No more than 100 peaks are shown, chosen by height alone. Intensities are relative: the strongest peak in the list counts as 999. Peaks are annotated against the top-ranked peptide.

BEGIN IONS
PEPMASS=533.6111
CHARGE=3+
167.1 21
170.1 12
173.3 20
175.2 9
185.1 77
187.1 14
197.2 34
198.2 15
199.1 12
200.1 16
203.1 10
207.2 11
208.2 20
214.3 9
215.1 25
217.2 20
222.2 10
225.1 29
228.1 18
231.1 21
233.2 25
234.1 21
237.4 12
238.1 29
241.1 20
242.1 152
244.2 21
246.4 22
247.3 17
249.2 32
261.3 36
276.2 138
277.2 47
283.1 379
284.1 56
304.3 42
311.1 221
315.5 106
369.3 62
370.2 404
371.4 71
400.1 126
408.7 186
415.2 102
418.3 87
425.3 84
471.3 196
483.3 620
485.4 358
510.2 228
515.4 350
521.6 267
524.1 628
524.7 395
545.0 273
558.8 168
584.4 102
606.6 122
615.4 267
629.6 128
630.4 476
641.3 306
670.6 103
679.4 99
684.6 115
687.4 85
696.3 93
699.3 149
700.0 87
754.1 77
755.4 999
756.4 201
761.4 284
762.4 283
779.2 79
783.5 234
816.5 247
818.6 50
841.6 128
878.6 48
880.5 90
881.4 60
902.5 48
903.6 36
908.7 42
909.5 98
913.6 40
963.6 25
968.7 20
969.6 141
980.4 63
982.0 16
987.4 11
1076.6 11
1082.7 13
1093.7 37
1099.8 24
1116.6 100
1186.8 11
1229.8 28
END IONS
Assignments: 167.1: y1-H2O, 185.1: y1, 208.2: b2, 225.1: y2-NH3, 242.1: y2, 370.2: y3, 371.4: y3 isotope, 408.7: y6++, 483.3: y4, 485.4: b8++, 510.2: y12+++, 615.4: b10++, 630.4: y5, 679.4: b11++, 687.4: y11-H2O++, 696.3: y11++, 755.4: y12-H2O++ or a7, 783.5: b7, 816.5: y6, 969.6: b8, 1116.6: b9, 1229.8: b10
Putative peptide: AK[+8.0142]FENGQWFIQGR[+10.0083]
How sure: 99%
Monoisotopic mass: 1597.8120 Da
Species: Staphylococcus aureus
Order not fixed by the main ion series: F3-Q7

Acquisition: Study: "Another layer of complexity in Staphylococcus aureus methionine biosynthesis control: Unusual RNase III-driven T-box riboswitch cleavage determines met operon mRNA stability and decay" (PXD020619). Material from Staphylococcus aureus subsp. aureus str. Newman was analysed. Experimental condition: strain: Newman; material: cells; medium: chemically defined medium without methionine; treatment: methionine addition after methionine deprivation; dose: 10 mM methionine. Proteolytic enzyme: trypsin. Expect fragment mass errors of up to 0.5 m/z.